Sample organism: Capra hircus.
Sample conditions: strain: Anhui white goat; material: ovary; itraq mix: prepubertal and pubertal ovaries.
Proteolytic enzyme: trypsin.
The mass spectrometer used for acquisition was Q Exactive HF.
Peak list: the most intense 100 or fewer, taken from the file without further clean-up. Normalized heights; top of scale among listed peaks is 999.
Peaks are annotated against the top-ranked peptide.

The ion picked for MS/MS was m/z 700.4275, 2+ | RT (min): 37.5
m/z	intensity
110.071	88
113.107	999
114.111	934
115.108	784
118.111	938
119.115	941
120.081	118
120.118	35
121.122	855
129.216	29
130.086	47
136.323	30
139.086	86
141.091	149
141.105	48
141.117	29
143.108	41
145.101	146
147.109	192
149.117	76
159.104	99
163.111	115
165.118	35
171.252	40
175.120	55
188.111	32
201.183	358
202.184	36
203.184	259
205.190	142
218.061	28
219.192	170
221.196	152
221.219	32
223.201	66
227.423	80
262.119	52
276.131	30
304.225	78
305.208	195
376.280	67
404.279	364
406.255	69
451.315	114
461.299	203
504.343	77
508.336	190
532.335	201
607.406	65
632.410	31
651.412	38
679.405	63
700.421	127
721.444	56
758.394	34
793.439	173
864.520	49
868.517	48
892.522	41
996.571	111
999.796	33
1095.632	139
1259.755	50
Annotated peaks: 113.107: reporter, 119.115: reporter, 118.111: reporter, 114.111: reporter, 121.122: reporter, 115.108: reporter, 404.279: b1, 461.299: b2, 532.335: b3, 305.208: cleaved tag, 508.336: y2, 793.439: b5, 700.421: prec 2+, 451.315: y1, 996.571: y7, 504.343: a3, 376.280: a1, 607.406: y3, 679.405: b4, 721.444: y4, 864.520: a6, 868.517: y5, 892.522: b6, 651.412: a4, 120.118: reporter, 276.131: internal GAF
Top candidate: (itraq8)-VGAFNVGK(itraq8)
Reliability: very high, 99%
Modifications: an iTRAQ 8-plex tag on the N-terminus and an iTRAQ 8-plex tag on K8
Chemical formula: C50[13C]14H106N16[15N]2O16
Calculated monoisotopic mass: 1398.8445 Da
Precursor mass error: -2.9 ppm
Intensity explained: 70%
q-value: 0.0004
Precursor neutral mass: 1398.840 Da
Order taken from the database: none